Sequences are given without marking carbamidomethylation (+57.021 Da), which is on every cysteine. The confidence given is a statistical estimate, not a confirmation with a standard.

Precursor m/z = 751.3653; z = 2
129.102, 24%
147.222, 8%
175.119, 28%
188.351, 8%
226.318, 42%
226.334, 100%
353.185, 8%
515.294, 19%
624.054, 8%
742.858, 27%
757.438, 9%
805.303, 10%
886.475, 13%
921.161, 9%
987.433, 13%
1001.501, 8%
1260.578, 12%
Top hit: KNEEDENKPKDR [fairly confident]
Modifications: none
Matched intensity: 34%
Protein: SBF1/SBF2 domain-containing protein (6430548M08Rikl, A6IZL7)
Protein positions: 255-266
Neutral mass: 1500.716 Da
Residues whose order the peaks leave open: K1-E4, N7-K8, P9-D11
Fragment annotation:
y1+ 175.119
y4+ 515.294
y6+ 757.438
y7+ 886.475
y8+ 1001.501
b8+ 987.433
parent-NH3++ 742.858

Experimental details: The sample was prepared from Rattus norvegicus. Sample details: strain: Brown Norway; material: visual cortex. The protease used was trypsin. Data were collected on Orbitrap Exploris 480.